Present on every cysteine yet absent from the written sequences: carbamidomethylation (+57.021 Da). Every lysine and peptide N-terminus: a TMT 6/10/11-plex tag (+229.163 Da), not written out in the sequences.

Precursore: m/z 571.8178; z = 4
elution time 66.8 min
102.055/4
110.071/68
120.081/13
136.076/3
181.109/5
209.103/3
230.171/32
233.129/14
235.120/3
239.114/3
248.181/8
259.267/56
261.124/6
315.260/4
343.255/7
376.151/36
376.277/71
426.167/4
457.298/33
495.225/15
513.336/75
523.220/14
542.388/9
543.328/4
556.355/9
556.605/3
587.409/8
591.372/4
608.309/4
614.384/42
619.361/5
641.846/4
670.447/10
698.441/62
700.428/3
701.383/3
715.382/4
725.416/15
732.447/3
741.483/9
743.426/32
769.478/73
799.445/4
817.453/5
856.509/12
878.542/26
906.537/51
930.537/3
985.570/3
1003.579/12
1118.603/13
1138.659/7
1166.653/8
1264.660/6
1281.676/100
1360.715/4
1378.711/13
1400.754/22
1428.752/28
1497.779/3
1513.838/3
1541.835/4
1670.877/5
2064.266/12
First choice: LNLQAHPYDFIETHK [99%]
PTMs: only the fixed ones
Elemental formula: C100[13C]8H164N24[15N]2O28
Calculated mass: 2283.2417 Da
Precursor error: +0.2 ppm
Share of listed intensity explained: 85%
Cleavages seen: 12 of 14
From protein: Protein IolH (iolH, P42418)
Organism: Bacillus subtilis
Precursor neutral mass: 2283.242 Da
Order not fixed by the main ion series: L3-Q4, P7-Y8
Assignments: y1 at 376.277 | y2 at 513.336 | y3 at 614.384 | y4 at 743.426 | y5 at 856.509 | y7 at 1118.603 | y9 at 1378.711 | b1 at 343.255 | b2 at 457.298 | b4 at 698.441 | b5 at 769.478 | b6 at 906.537 | b8 at 1166.653 | b9 at 1281.676 | b10 at 1428.752 | b11 at 1541.835 | b12 at 1670.877 | y4-H2O at 725.416 | y9-H2O at 1360.715 | y10-H2O at 1497.779 | b9-NH3 at 1264.660 | a1 at 315.260 | a3 at 542.388 | a4 at 670.447 | a5 at 741.483 | a6 at 878.542 | a8 at 1138.659 | a10 at 1400.754 | a11 at 1513.838 | AH-CO internal at 181.109 | AH internal at 209.103 | PY-CO internal at 233.129 | HP internal at 235.120 | TH internal at 239.114 | PY internal at 261.124 | PYD internal at 376.151 | YDF internal at 426.167 | PYDF internal at 523.220 | imm E at 102.055 | imm H at 110.071 | imm F at 120.081 | imm Y at 136.076 | tag ion at 230.171

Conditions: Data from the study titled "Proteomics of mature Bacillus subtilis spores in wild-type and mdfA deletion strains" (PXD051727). organism=Bacillus subtilis PY79. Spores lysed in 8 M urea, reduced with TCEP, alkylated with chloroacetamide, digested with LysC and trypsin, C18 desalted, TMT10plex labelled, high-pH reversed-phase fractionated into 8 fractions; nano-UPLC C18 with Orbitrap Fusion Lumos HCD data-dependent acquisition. Experimental condition: strain: PY79; material: mature spores; extract: high pH reversed-phase peptide fraction; fraction: 5. Digestion protease: trypsin.